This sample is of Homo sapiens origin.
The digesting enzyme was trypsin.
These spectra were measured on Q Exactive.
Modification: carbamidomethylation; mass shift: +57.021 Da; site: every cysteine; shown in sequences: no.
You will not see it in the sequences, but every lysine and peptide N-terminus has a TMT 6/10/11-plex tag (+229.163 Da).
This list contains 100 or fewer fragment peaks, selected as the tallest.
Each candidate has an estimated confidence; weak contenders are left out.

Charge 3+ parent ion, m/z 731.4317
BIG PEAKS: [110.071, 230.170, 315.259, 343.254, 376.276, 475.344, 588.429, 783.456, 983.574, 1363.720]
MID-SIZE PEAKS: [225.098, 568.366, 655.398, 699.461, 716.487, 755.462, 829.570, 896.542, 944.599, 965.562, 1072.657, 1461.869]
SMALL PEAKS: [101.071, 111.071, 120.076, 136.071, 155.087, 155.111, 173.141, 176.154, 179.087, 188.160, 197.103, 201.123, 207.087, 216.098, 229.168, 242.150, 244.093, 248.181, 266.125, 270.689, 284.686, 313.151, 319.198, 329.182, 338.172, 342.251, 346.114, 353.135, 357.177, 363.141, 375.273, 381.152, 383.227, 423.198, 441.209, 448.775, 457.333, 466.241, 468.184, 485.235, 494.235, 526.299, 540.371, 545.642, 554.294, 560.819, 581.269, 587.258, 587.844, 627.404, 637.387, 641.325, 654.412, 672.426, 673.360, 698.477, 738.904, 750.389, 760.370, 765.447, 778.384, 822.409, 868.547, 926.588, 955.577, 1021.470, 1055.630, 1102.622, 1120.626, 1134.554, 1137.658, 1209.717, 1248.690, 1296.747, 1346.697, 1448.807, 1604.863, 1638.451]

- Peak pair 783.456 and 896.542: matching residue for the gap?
  The step is 113.086; leucine or isoleucine (L/I) has residue mass 113.084 and matches it.

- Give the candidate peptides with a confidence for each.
  1. LPQSQLSHQDLQLVK, very strong

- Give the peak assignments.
  101.071 is immonium Q | 110.071 is immonium H | 197.103 is internal SH-CO | 201.123 is internal LS | 207.087 is internal SH-H2O | 216.098 is internal QS | 225.098 is internal SH | 230.170 is tag ion | 242.150 is internal QL | 244.093 is internal QD | 266.125 is internal HQ | 313.151 is internal PQS | 315.259 is a1 | 329.182 is internal SQL | 343.254 is b1 | 357.177 is internal QDL | 376.276 is y1 | 381.152 is internal HQD | 441.209 is internal PQSQ | 457.333 is y2-H2O | 466.241 is internal QLSH | 468.184 is internal SHQD | 475.344 is y2 | 485.235 is internal QDLQ | 494.235 is internal HQDL | 540.371 is a3 | 554.294 is internal PQSQL | 560.819 is b8²⁺ | 568.366 is b3 | 588.429 is y3 | 627.404 is a4 | 637.387 is b4-H2O | 641.325 is internal PQSQLS | 655.398 is b4 | 673.360 is b10-H2O²⁺ | 698.477 is y4-H2O | 699.461 is y4-NH3 | 716.487 is y4 | 738.904 is b11²⁺ | 755.462 is a5 | 765.447 is b5-H2O | 783.456 is b5 | 829.570 is y5 | 868.547 is a6 | 896.542 is b6 | 926.588 is y6-H2O | 944.599 is y6 | 955.577 is a7 | 965.562 is b7-H2O | 983.574 is b7 | 1055.630 is y7-NH3 | 1072.657 is y7 | 1102.622 is b8-H2O | 1120.626 is b8 | 1209.717 is y8 | 1248.690 is b9 | 1296.747 is y9 | 1346.697 is b10-NH3 | 1363.720 is b10 | 1604.863 is b12

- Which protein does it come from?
  Ribosomal protein S6 kinase alpha-1 (RPS6KA1, Q15418), residues 681 to 695.

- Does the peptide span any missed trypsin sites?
  No site was missed.

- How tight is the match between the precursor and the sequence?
  Computed m/z 731.4316, giving +0.1 ppm error.

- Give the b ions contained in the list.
  b1, b3, b4, b5, b6, b7, b8, b9, b10, b11 and b12.